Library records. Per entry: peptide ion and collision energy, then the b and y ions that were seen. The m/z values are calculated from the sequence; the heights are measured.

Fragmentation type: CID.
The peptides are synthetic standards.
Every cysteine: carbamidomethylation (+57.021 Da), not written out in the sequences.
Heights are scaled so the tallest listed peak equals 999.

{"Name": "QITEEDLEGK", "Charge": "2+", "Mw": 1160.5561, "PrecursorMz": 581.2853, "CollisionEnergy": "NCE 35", "mz": [204.13, 242.15, 281.15, 333.18, 343.20, 410.19, 446.26, 460.71, 472.24, 517.26, 561.29, 601.28, 690.33, 716.31, 819.37, 829.39, 920.42, 958.44, 1015.46, 1033.50], "int": [324, 151, 12, 249, 34, 25, 175, 999, 29, 46, 500, 8, 841, 34, 386, 29, 752, 63, 25, 18], "annotation": ["y2", "b2", "y5 2+", "y3", "b3", "y7 2+", "y4", "y8 2+", "b4", "y9 2+", "y5", "b5", "y6", "b6", "y7", "b7", "y8", "b8", "b9", "y9"]}

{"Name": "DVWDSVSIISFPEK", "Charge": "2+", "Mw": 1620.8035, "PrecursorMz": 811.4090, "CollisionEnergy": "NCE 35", "mz": [276.16, 373.21, 401.18, 417.24, 510.29, 516.21, 520.28, 603.24, 607.31, 611.32, 702.31, 704.36, 720.39, 789.34, 833.48, 902.43, 920.51, 1015.51, 1019.58, 1102.54, 1106.61, 1221.64, 1249.61, 1346.66, 1407.72, 1475.71], "int": [9, 436, 37, 3, 6, 50, 999, 63, 748, 9, 153, 465, 551, 143, 168, 136, 702, 431, 125, 574, 131, 122, 51, 7, 38, 23], "annotation": ["y2", "y3", "b3", "y7 2+", "y9 2+", "b4", "y4", "b5", "y5", "y11 2+", "b6", "y12 2+", "y6", "b7", "y7", "b8", "y8", "b9", "y9", "b10", "y10", "y11", "b11", "b12", "y12", "b13"]}

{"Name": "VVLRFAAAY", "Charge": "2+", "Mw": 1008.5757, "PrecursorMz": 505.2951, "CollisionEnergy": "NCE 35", "mz": [182.08, 199.14, 253.12, 312.23, 324.16, 343.72, 379.24, 395.19, 406.23, 414.76, 455.76, 468.33, 542.26, 615.40, 686.43, 698.36, 757.47, 811.45, 828.51, 910.51], "int": [505, 112, 275, 16, 142, 2, 19, 20, 19, 308, 5, 69, 39, 29, 346, 49, 439, 388, 999, 9], "annotation": ["y1", "b2", "y2", "b3", "y3", "b6 2+", "b7 2+", "y4", "y7 2+", "b8 2+", "y8 2+", "b4", "y5", "b5", "b6", "y6", "b7", "y7", "b8", "y8"]}

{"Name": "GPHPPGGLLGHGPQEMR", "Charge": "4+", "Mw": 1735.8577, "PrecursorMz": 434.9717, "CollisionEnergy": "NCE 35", "mz": [155.08, 175.12, 195.10, 218.10, 243.63, 272.14, 285.47, 292.14, 300.65, 304.48, 306.16, 340.85, 342.17, 357.19, 359.17, 379.87, 389.19, 392.21, 398.87, 413.73, 427.70, 442.24, 450.23, 456.21, 477.91, 482.58, 486.25, 510.77, 512.75, 521.59, 528.27, 539.28, 543.27, 560.62, 563.26, 569.30, 587.81, 597.81, 600.29, 626.32, 651.84, 660.31, 674.84, 713.37, 716.36, 717.33, 826.46, 840.43, 854.39, 883.48, 1077.56], "int": [2, 7, 11, 1, 4, 8, 1, 13, 12, 2, 49, 6, 289, 358, 28, 97, 8, 8, 39, 151, 49, 2, 6, 491, 13, 99, 2, 20, 999, 1, 28, 10, 47, 7, 4, 37, 5, 41, 111, 41, 7, 6, 1, 143, 4, 30, 1, 1, 1, 1, 1], "annotation": ["b2", "y1", "b4 2+", "y3 2+", "b5 2+", "b6 2+", "y7 3+", "b3", "b7 2+", "y8 3+", "y2", "b11 3+", "y9 3+", "b8 2+", "y6 2+", "y10 3+", "b4", "b13 3+", "y11 3+", "b9 2+", "y7 2+", "b10 2+", "y13 3+", "y8 2+", "b15 3+", "y14 3+", "b5", "b11 2+", "y9 2+", "b16 3+", "y15 3+", "b12 2+", "b6", "y16 3+", "y4", "y10 2+", "b13 2+", "y11 2+", "b7", "y12 2+", "b14 2+", "y5", "y13 2+", "b8", "b15 2+", "y6", "b9", "y16 2+", "y7", "b10", "b12"]}

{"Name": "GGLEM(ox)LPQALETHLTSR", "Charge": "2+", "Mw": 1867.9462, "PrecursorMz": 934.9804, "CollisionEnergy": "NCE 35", "mz": [262.15, 357.18, 363.20, 476.28, 504.21, 514.28, 578.31, 613.34, 617.30, 626.84, 683.38, 697.34, 714.35, 714.39, 756.90, 804.41, 821.42, 842.41, 843.43, 877.96, 906.47, 913.44, 956.52, 1026.53, 1027.55, 1155.57, 1155.61, 1252.66, 1256.62, 1365.75, 1393.68, 1506.76, 1512.78, 1607.81, 1641.83, 1694.84], "int": [2, 5, 39, 48, 22, 4, 3, 74, 63, 60, 29, 3, 139, 139, 62, 3, 37, 18, 166, 26, 10, 46, 125, 39, 117, 68, 68, 999, 17, 78, 34, 44, 13, 14, 1, 11], "annotation": ["y2", "b4", "y3", "y4", "b5", "y9 2+", "y10 2+", "y5", "b6", "y11 2+", "y12 2+", "b13 2+", "b7", "y6", "y13 2+", "b15 2+", "y14 2+", "b8", "y7", "y15 2+", "y16 2+", "b9", "y8", "b10", "y9", "b11", "y10", "y11", "b12", "y12", "b13", "b14", "y13", "b15", "y14", "b16"]}

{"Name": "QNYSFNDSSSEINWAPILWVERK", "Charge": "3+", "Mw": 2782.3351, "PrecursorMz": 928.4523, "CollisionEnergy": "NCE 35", "mz": [266.17, 303.21, 359.21, 406.17, 415.75, 432.26, 472.29, 493.20, 520.82, 531.32, 556.33, 640.27, 649.37, 706.40, 717.40, 754.32, 762.94, 827.46, 830.49, 870.98, 914.49, 943.57, 956.37, 958.01, 1015.52, 1040.63, 1043.41, 1072.54, 1111.66, 1130.44, 1146.08, 1189.59, 1259.48, 1271.12, 1297.74, 1319.12, 1328.15, 1372.57, 1411.78, 1486.61, 1524.87, 1743.72], "int": [5, 49, 36, 69, 55, 26, 43, 10, 404, 162, 219, 62, 158, 278, 179, 101, 119, 179, 263, 372, 447, 77, 37, 748, 523, 497, 32, 999, 173, 58, 287, 857, 27, 635, 135, 95, 63, 46, 65, 15, 13, 15], "annotation": ["y4 2+", "y2", "y5 2+", "b3", "y6 2+", "y3", "y7 2+", "b4", "y8 2+", "y4", "y9 2+", "b5", "y10 2+", "y11 2+", "y5", "b6", "y12 2+", "y13 2+", "y6", "y14 2+", "y15 2+", "y7", "b8", "y16 2+", "y17 2+", "y8", "b9", "y18 2+", "y9", "b10", "y19 2+", "y20 2+", "b11", "y21 2+", "y10", "b22 2+", "y22 2+", "b12", "y11", "b13", "y12", "b15"]}

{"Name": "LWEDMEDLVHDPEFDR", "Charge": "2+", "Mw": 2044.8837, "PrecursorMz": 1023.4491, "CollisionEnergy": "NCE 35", "mz": [290.15, 300.17, 429.21, 437.21, 544.24, 564.28, 566.26, 621.79, 663.31, 675.28, 686.31, 692.30, 751.83, 778.34, 804.32, 805.35, 809.35, 873.87, 878.88, 915.40, 919.35, 936.39, 966.91, 1014.46, 1032.43, 1127.55, 1131.50, 1242.57, 1268.56, 1371.62, 1383.59, 1480.64, 1502.66, 1609.68, 1617.68, 1746.73, 1756.75, 1871.78], "int": [1, 5, 7, 60, 25, 4, 10, 7, 999, 20, 5, 6, 111, 188, 30, 11, 69, 49, 9, 404, 67, 5, 54, 186, 29, 138, 91, 92, 159, 53, 551, 2, 43, 23, 18, 10, 7, 43], "annotation": ["y2", "b2", "b3", "y3", "b4", "y9 2+", "y4", "y10 2+", "y5", "b5", "y11 2+", "b11 2+", "y12 2+", "y6", "b6", "b13 2+", "y13 2+", "y14 2+", "b14 2+", "y7", "b7", "b15 2+", "y15 2+", "y8", "b8", "y9", "b9", "y10", "b10", "y11", "b11", "b12", "y12", "b13", "y13", "y14", "b14", "b15"]}